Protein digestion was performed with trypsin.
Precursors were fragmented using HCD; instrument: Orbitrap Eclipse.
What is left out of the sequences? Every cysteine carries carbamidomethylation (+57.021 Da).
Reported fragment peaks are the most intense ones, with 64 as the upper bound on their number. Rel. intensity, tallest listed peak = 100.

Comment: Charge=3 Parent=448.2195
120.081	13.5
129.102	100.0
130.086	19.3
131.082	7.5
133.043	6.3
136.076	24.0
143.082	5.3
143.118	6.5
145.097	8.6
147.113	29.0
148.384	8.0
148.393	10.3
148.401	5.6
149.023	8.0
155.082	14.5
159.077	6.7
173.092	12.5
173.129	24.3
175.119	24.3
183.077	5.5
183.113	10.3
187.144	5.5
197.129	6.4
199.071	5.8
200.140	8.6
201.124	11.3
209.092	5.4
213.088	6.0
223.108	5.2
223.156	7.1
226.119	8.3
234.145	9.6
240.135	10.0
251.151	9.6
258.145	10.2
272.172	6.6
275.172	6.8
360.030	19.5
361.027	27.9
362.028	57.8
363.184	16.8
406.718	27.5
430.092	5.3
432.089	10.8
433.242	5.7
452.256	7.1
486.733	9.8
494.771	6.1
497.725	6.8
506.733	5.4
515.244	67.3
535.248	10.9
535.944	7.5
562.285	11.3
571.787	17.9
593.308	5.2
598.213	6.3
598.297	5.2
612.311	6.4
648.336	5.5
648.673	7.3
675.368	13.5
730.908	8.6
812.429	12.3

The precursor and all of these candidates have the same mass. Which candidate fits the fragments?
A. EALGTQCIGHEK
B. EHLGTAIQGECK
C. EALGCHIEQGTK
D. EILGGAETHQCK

C, i.e. EALGCHIEQGTK.

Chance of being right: 0.99
Ion assignments: y1-H2O+ = 129.102 | y9++ = 515.244 | y1+ = 147.113 | y7++ = 406.718 | y1-NH3+ = 130.086 | y10++ = 571.787 | y6+ = 675.368 | a2+ = 173.092 | y7+ = 812.429 | y5+ = 562.285 | y8++ = 486.733 | immonium C(cam) = 133.043 | y4+ = 433.242 | b2-H2O+ = 183.077 | y9-NH3++ = 506.733 | y11-H2O++ = 598.297